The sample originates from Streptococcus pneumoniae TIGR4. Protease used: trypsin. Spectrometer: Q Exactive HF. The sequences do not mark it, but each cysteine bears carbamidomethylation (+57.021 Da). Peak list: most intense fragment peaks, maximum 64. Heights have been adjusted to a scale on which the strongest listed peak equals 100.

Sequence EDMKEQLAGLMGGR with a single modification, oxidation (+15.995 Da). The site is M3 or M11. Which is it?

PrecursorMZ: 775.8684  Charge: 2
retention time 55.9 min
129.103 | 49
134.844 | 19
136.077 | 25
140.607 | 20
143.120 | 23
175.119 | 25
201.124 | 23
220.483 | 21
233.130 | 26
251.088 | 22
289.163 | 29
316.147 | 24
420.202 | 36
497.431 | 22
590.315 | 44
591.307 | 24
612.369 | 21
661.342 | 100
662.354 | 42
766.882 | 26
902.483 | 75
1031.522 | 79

Supporting ion data: y7 at 661.342, y9 at 902.483 and y10 at 1031.522. Fit: M3, not M11. site: M3 | peptide: EDM[+15.9949]KEQLAGLMGGR.

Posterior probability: 0.99
Fragment ions: {"y1": 175.119, "y3": 289.163, "y4": 420.202, "y6": 590.315, "y7": 661.342, "y9": 902.483, "y10": 1031.522}